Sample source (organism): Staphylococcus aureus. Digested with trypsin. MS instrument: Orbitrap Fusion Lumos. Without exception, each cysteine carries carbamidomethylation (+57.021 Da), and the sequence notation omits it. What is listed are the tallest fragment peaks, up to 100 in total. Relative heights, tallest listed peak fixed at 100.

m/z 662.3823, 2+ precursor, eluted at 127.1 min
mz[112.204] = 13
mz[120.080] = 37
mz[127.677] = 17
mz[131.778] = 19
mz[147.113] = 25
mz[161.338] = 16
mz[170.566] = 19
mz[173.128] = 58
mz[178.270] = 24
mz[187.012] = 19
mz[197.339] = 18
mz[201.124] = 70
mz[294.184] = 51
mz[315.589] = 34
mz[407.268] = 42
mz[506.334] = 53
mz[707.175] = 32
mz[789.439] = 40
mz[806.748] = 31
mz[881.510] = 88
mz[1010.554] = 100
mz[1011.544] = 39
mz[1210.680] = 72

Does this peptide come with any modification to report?
The answer is no.

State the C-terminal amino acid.
Lysine (K).

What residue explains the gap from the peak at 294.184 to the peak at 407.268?
A difference of 113.084 is observed; it matches leucine or isoleucine (L/I), residue mass 113.084.

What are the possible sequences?
ISIEEFVVLFK
Match confidence: near certain

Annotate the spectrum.
147.113 [y1], 294.184 [y2], 407.268 [y3], 506.334 [y4], 881.510 [y7], 1010.554 [y8], 1210.680 [y10], 201.124 [b2], 173.128 [a2], 120.080 [Imm-F]

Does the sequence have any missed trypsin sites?
Missed sites: 0.

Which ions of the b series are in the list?
b2.

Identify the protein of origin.
HTH-type transcriptional regulator SarV (sarV, Q99S05), residues 28 to 38.